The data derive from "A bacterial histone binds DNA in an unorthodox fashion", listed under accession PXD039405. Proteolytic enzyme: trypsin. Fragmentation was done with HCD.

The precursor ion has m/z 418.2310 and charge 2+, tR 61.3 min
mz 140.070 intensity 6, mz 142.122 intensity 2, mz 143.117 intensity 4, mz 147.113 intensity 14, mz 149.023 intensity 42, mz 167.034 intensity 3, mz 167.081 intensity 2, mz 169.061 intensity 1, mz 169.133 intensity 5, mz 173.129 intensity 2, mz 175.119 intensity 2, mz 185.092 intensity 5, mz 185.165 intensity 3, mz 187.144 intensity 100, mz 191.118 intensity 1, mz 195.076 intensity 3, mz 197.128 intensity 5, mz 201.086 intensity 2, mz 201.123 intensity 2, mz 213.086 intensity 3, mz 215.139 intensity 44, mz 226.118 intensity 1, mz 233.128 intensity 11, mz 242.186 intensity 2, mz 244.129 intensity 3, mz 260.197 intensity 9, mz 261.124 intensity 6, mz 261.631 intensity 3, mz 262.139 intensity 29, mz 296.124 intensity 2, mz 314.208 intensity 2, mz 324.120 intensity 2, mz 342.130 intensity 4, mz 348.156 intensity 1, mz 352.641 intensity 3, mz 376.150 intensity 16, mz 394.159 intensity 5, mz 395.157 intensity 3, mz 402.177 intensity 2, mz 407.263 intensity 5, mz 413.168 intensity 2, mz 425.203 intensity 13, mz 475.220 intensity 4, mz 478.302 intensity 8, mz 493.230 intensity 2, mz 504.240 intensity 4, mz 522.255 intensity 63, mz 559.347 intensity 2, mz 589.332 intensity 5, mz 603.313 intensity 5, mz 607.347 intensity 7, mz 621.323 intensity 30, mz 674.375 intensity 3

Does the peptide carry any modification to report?
No modification to report.

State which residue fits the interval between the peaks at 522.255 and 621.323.
Taking the difference yields 99.068, in agreement with valine (V), residue mass 99.068.

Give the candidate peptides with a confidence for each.
TLVPYDK
Assignment confidence: near certain

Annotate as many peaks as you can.
147.113 → y(1)
262.139 → y(2)
425.203 → y(3)
522.255 → y(4)
261.631 → y(4)(2+)
621.323 → y(5)
215.139 → b(2)
314.208 → b(3)
244.129 → y(2)-18
504.240 → y(4)-18
603.313 → y(5)-18
197.128 → b(2)-18
187.144 → a(2)
233.128 → int PY-28
261.124 → int PY
376.150 → int PYD
475.220 → int VPYD

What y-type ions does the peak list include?
y1, y2, y3, y4 and y5.

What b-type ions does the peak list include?
b2 and b3.

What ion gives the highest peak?
That's a(2) at m/z 187.144, in other words the first 2 residues (TL), charge 1+, minus CO.

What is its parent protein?
Penicillin-binding protein 1A (mrcA, Q6MRC8, Bdellovibrio bacteriovorus), residues 72 to 78.